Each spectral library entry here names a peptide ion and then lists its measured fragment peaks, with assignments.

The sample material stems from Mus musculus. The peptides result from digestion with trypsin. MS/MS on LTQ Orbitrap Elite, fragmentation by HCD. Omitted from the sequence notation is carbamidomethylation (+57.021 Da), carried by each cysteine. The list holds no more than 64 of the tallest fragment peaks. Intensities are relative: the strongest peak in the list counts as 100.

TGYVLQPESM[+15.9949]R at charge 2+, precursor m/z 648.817
129.102	6	?
136.075	31	Y immonium
143.118	5	?
152.056	8	?
157.034	4	?
159.076	6	b2
171.113	7	?
173.128	7	?
175.118	6	y1
181.558	27	?
183.149	4	?
185.165	6	?
188.967	4	?
203.102	15	?
204.135	4	?
205.064	7	?
207.111	5	?
215.138	6	?
231.097	34	?
242.149	6	internal LQ
244.137	5	?
244.165	12	?
262.271	4	?
275.174	6	?
277.116	6	?
303.177	12	?
304.129	13	b3-H2O
320.163	5	internal GYV
322.140	58	b3
341.216	5	internal VLQ
344.180	15	?
393.214	12	a4
402.246	8	?
421.208	29	b4
422.242	6	?
432.976	6	?
469.248	5	?
506.296	10	a5
534.295	18	b5
571.285	24	y5-CH4SO
635.282	100	y5
640.290	6	?
644.334	10	b6-H2O
675.351	8	?
696.328	9	?
699.354	5	?
733.869	11	?
734.382	15	?
743.304	8	?
752.340	63	?
761.379	19	?
763.339	44	y6
769.363	9	?
790.391	8	?
801.869	26	?
812.428	10	y7-CH4SO
819.436	7	?
834.397	9	?
858.416	50	y7-H2O
876.424	50	y7
905.417	27	?
955.446	7	?
976.456	28	?
Certainty: 0.99

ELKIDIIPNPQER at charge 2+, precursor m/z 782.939
136.075	12	?
138.055	33	?
168.066	22	?
171.148	19	?
175.120	18	y1
181.544	47	?
181.564	54	?
186.075	14	?
204.086	78	?
270.168	18	?
294.183	14	?
331.172	25	?
332.169	13	?
360.156	16	?
402.211	17	?
466.295	13	b4-H2O
484.316	21	b4
502.260	23	?
539.332	30	?
558.304	25	?
587.272	14	?
599.347	15	b5
630.316	38	?
661.867	28	y11^2+
671.387	14	?
676.826	13	?
677.855	12	?
683.819	32	?
689.358	27	?
718.228	12	?
726.848	13	?
730.376	15	?
730.882	25	?
740.367	100	y6
741.000	15	?
746.337	14	?
747.357	16	?
773.931	75	prec-H2O^2+
787.396	29	?
793.387	14	?
813.463	24	?
819.402	15	?
819.710	17	?
825.509	28	b7
829.415	16	?
853.449	37	y7
854.442	24	?
860.409	18	?
872.431	16	?
894.417	18	?
966.541	20	y8
977.478	15	?
1002.492	20	?
1020.474	13	?
1068.463	15	?
1081.563	43	y9
1082.548	32	?
1118.995	15	?
1127.517	30	?
1128.021	52	?
1194.644	19	y10
1195.648	26	y10 isotope
1229.059	28	?
1229.544	47	?
Certainty: 0.99